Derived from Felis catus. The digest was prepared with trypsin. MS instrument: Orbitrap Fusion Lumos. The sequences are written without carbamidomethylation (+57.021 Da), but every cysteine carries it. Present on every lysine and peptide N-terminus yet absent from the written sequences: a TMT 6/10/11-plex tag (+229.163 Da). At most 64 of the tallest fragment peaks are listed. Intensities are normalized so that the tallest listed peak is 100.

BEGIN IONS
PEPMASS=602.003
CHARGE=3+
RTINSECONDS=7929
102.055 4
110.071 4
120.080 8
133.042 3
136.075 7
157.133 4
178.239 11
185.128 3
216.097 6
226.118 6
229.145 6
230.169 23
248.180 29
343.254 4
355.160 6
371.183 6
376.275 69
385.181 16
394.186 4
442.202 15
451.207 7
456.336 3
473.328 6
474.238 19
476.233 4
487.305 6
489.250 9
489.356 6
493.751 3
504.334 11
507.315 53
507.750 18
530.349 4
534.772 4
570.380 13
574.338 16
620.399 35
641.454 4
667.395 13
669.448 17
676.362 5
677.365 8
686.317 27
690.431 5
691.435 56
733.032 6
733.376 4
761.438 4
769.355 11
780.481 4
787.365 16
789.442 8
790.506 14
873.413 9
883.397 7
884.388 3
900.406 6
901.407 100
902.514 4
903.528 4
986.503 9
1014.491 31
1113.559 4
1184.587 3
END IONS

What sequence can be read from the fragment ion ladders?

The 3+ precursor ion, m/z 602.003, has neutral mass 1802.987 Da.

Start at 19.018 (water plus a proton) and follow the y series from the C-terminus:
y1 376.275: +357.257 = K(+229.16)
y2 507.315: +131.040 = M
y3 620.399: +113.084 = L/I
y4 691.435: +71.036 = A
y5 790.506: +99.071 = V
MH+ exceeds the last y ion by 1013.49, corresponding to residues left unassigned

b ladder, read from the N-terminal end, beginning with a proton (1.007):
b2 474.238: +473.231 = perhaps D + E, after taking off the terminal +229.16 (order unknown)
b4 686.317: +212.079 = perhaps D + P (order unknown)
b5 787.365: +101.048 = T
b6 901.407: +114.042 = N
b7 1014.491: +113.084 = L/I
b8 1113.559: +99.068 = V
b9 1184.587: +71.028 = A
(MH+ - H2O) less the final b ion: 601.40 = residues left unassigned

The steps fix <473.231><212.079>TNLVALMK, where a mass stands for residues that they leave open. Read L as L or I.

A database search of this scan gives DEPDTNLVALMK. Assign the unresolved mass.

473.231 = [+229.1629]-DE (calculated 473.232)
212.079 = PD (calculated 212.080)
Whole peptide: calculated 1802.985 Da, measured 1802.987.

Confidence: 99%
Assigned peaks: 102.055 -> Imm-E, 157.133 -> int. AL-CO, 185.128 -> int. AL, 216.097 -> int. TN, 230.169 -> cleaved tag, 376.275 -> y1, 474.238 -> b2, 507.315 -> y2, 620.399 -> y3, 686.317 -> b4, 691.435 -> y4, 769.355 -> b5-H2O, 787.365 -> b5, 790.506 -> y5, 873.413 -> a6, 883.397 -> b6-H2O, 884.388 -> b6-NH3, 901.407 -> b6, 986.503 -> a7, 1014.491 -> b7, 1113.559 -> b8, 1184.587 -> b9